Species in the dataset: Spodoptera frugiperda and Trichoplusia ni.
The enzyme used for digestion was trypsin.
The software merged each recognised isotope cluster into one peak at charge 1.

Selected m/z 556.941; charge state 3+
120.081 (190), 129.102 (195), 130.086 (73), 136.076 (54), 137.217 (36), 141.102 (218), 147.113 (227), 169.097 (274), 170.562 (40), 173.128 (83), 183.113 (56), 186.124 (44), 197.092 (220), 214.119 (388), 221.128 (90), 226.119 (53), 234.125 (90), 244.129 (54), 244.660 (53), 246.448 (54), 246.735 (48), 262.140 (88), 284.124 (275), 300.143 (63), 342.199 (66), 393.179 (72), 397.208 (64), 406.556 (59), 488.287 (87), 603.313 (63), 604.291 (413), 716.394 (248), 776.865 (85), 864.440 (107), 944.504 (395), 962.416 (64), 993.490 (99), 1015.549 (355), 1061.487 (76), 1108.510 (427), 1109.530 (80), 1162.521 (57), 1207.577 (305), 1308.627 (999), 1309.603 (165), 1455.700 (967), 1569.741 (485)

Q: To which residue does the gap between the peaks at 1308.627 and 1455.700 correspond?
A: For a gap of 147.073, the match is phenylalanine (F), with residue mass 147.068.

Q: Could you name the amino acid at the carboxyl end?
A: That is lysine (K).

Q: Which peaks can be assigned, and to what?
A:
147.113,y1
262.140,y2
393.179,y3
197.092,y3^2
864.440,y7
993.490,y8
1108.510,y9
1207.577,y10
604.291,y10^2
1308.627,y11
1455.700,y12
1569.741,y13
214.119,b2
129.102,y1-H2O
130.086,y1-NH3
244.129,y2-H2O
776.865,y13-NH3^2
186.124,a2
120.081,immonium F

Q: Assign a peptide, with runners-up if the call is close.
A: VNFTVDEIRAMMDK
Confidence: firm, 99%
Other possibilities: none